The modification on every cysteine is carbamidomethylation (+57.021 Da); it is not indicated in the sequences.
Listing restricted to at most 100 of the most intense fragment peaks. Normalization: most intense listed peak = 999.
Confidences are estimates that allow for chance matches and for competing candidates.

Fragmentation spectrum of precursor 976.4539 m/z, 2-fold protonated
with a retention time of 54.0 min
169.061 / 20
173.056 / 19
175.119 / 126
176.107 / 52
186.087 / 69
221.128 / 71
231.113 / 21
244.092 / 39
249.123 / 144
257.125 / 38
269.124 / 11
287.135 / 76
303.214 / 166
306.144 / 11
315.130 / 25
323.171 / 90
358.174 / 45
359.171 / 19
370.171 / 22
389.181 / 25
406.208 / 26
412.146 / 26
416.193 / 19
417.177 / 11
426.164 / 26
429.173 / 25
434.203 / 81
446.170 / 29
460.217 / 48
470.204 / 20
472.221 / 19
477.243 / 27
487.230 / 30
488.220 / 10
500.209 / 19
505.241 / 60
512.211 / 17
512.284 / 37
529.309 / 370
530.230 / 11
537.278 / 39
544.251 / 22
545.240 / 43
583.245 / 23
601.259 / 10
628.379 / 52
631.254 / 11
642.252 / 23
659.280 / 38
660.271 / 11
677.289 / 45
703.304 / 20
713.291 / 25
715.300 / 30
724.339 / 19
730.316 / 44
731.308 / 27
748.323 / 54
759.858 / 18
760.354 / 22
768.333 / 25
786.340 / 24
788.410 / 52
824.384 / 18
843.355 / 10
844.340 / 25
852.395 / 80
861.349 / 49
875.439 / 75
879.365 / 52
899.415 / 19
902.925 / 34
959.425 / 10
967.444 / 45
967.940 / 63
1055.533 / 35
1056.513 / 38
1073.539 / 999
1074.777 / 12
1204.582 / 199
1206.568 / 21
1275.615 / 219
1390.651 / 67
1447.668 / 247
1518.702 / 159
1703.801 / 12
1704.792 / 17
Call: FTGQAGN(deam)AMPTSCVPEKR
Assignment confidence: 99%
Mods: deamidation on N7
Error: +0.2 ppm
Share of listed intensity explained: 85%
Protein's organism: Nematostella vectensis
Measured neutral mass: 1950.893 Da
Ion assignments: 173.056 = GN(deam) internal | 175.119 = y1 | 186.087 = GQ internal | 221.128 = a2 | 231.113 = b2-H2O | 244.092 = AGN(deam) internal | 249.123 = b2 | 257.125 = GQA internal | 269.124 = TGQ-H2O internal | 287.135 = TGQ internal | 303.214 = y2 | 306.144 = b3 | 315.130 = AGN(deam)A internal | 358.174 = TGQA internal | 406.208 = a4 | 416.193 = b4-H2O | 417.177 = b4-NH3 | 434.203 = b4 | 446.170 = PTSC internal | 477.243 = a5 | 487.230 = b5-H2O | 488.220 = b5-NH3 | 505.241 = b5 | 512.284 = y4-NH3 | 529.309 = y4 | 537.278 = y9++ | 544.251 = b6-H2O | 545.240 = b6-NH3 | 628.379 = y5 | 659.280 = b7-H2O | 677.289 = b7 | 724.339 = y13++ | 730.316 = b8-H2O | 748.323 = b8 | 759.858 = y14++ | 760.354 = y14++ iso1 | 788.410 = y6 | 852.395 = y16++ | 861.349 = b9-H2O | 875.439 = y7 | 879.365 = b9 | 902.925 = y17++ | 967.444 = precursor-H2O++ | 967.940 = precursor-NH3++ | 1055.533 = y9-H2O | 1056.513 = y9-NH3 | 1073.539 = y9 | 1204.582 = y10 | 1275.615 = y11 | 1390.651 = y12 | 1447.668 = y13 | 1518.702 = y14 | 1703.801 = y16 | 1704.792 = y16 iso1

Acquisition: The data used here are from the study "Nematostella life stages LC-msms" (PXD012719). Species sampled: Nematostella vectensis. The enzyme used for digestion was trypsin. Acquisition details: instrument Q Exactive, fragmentation HCD.